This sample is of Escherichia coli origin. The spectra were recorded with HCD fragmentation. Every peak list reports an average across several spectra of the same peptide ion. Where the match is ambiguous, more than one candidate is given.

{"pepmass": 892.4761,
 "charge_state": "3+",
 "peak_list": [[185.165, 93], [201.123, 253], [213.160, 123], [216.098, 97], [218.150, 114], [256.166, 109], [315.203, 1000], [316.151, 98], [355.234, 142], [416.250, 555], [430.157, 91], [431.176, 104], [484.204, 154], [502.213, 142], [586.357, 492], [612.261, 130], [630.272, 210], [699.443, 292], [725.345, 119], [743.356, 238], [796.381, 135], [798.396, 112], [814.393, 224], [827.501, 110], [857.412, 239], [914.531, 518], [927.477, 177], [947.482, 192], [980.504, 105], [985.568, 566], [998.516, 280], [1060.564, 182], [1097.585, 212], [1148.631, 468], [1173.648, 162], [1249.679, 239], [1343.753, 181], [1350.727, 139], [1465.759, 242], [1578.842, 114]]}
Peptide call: SLDDAQIALAVIN[Deamidated]TTYASQIGLTPAK
Estimated confidence: 99%
Bond coverage: 22 of 25
Protein: D-methionine-binding lipoprotein MetQ (metQ, P28635)
Protein positions: 190-215
Species: Escherichia coli
Fragment ions: 185.165 [VI-28 internal]; 201.123 [b2]; 213.160 [VI internal]; 216.098 [SQ internal]; 218.150 [y2]; 256.166 [y5-18^2]; 315.203 [y3]; 316.151 [b3]; 355.234 [ALAV internal]; 416.250 [y4]; 430.157 [DDAQ internal]; 431.176 [b4]; 484.204 [b5-18]; 502.213 [b5]; 586.357 [y6]; 612.261 [b6-18]; 630.272 [b6]; 699.443 [y7]; 725.345 [b7-18]; 743.356 [b7]; 796.381 [b8-18]; 814.393 [b8]; 827.501 [y8]; 914.531 [y9]; 927.477 [b9]; 980.504 [b10-18]; 985.568 [y10]; 998.516 [b10]; 1097.585 [b11]; 1148.631 [y11]; 1249.679 [y12]; 1350.727 [y13]; 1465.759 [y14]; 1578.842 [y15]